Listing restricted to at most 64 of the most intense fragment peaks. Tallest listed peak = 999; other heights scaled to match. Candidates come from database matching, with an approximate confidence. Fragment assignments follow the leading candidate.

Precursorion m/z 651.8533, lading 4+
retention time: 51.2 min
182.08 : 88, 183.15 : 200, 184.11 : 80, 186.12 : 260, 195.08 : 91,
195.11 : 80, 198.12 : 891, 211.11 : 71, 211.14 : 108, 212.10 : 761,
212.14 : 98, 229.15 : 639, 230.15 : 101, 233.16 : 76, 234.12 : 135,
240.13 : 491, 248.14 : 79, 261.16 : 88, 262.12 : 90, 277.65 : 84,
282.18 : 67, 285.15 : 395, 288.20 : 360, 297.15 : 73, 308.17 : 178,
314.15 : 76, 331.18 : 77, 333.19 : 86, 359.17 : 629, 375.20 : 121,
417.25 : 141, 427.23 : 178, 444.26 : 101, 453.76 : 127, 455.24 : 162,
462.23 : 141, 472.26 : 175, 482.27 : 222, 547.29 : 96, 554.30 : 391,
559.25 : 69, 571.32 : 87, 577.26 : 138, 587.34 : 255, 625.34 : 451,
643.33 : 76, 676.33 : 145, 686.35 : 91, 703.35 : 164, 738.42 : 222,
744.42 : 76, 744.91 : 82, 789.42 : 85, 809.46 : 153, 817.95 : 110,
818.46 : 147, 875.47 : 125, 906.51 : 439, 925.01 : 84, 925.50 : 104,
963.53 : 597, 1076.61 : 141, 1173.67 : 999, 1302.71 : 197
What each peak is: 288.20 [y2 +LR], 417.25 [y3 +E], 554.30 [y4 +H], 277.65 [y4^2+], 625.34 [y5 +A], 738.42 [y6 +L], 809.46 [y7 +A], 906.51 [y8 +P], 453.76 [y8^2+], 963.53 [y9 +G], 482.27 [y9^2+], 1076.61 [y10 +L], 1173.67 [y11 +P], 587.34 [y11^2+], 744.42 [y14^2+ +GKE], 817.95 [y15^2+ +F], 875.47 [y16^2+ +D], 285.15 [b2 +[Carbamidomethyl]-LN], 643.33 [b11-NH3^2+], 183.15 [internal-PL-CO], 184.11 [internal-NP-CO], 186.12 [internal-GK], 211.14 [internal-PL], 212.10 [internal-NP], 233.16 [internal-FL-CO], 234.12 [internal-NF-CO], 261.16 [internal-FL], 262.12 [internal-NF], 282.18 [internal-PAL], 333.19 [internal-FGK], 359.17 [internal-PNF], 375.20 [internal-NFL], 462.23 [internal-FGKE], 472.26 [internal-PNFL], 571.32 [internal-PNFLV], 686.35 [internal-PNFLVD], 818.46 [y15^2+ isotope]
Top hit: [Carbamidomethyl]-LNPNFLVDFGKEPLGPALAHELR
Conf.: likely, 70%
Measured neutral mass: 2603.384 Da

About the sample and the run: Conditions of this sample: genotype: wild type. The proteins underwent trypsin digestion. Tandem mass spectra were obtained by HCD.